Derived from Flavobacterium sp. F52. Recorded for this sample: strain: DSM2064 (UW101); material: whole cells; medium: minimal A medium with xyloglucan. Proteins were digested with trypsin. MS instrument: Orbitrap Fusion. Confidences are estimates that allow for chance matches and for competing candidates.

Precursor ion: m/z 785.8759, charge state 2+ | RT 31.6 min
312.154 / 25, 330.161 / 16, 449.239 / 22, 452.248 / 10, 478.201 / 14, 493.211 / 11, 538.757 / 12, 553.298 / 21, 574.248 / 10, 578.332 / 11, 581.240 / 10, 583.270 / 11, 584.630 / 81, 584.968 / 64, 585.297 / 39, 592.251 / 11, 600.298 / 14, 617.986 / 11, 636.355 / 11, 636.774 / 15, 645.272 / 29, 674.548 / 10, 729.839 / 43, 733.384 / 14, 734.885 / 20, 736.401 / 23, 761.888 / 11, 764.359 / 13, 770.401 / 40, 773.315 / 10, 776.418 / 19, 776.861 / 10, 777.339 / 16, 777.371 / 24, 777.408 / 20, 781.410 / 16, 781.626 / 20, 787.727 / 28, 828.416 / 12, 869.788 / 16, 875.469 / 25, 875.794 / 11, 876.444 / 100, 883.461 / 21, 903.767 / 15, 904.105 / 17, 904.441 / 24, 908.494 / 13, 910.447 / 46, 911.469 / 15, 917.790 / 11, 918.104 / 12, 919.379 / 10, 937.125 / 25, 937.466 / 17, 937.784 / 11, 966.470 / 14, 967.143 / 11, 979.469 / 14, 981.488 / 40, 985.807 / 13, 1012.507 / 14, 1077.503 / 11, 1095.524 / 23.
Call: ETVDNEFTGGFINK (fairly high)
PTMs: none | Formula: C69H103N17O25 | Theoretical neutral mass: 1569.7311 Da | Mass error: +3.9 ppm | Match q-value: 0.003 | Precursor neutral mass: 1569.737 Da
Assignments: b3-H2O = 312.154; b3 = 330.161; y5 = 578.332; y7 = 736.401; p-H2O²⁺ = 776.861; p-NH3²⁺ = 777.371; y8 = 883.461; b8-NH3 = 919.379; y9 = 1012.507
Probable co-eluting peptide: ITDFNAEEVTAYAK (2+), giving y4 = 452.248; y5 = 553.298; y7 = 781.410; y8 = 910.447; y9 = 981.488; y10 = 1095.524